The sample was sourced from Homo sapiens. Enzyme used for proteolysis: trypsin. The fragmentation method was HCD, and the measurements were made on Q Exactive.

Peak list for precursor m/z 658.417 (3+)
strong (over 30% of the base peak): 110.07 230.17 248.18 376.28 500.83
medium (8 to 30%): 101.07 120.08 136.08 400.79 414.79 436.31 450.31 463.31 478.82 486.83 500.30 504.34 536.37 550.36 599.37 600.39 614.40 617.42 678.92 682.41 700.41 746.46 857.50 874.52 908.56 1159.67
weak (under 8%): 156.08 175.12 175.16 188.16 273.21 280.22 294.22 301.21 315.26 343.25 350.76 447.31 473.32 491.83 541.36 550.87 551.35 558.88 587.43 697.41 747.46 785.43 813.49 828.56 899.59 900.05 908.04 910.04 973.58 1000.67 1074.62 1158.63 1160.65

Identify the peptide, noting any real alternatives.
(+229.16)-K(+229.16)LQATVQELQK(+229.16) (confidence 99%)

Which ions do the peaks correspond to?
376.28	y1+
504.34	y2+
617.42	y3+
746.46	y4+
874.52	y5+
973.58	y6+
1074.62	y7+
587.43	b1+
294.22	b1++
350.76	b2++
828.56	b3+
414.79	b3++
450.31	b4++
1000.67	b5+
500.83	b5++
614.40	b7++
678.92	b8++
600.39	y3-NH3+
857.50	y5-NH3+
491.83	b5-H2O++
541.36	b6-H2O++
101.07	imm(Q)
230.17	intact tag

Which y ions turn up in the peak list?
y1, y2, y3, y4, y5, y6 and y7.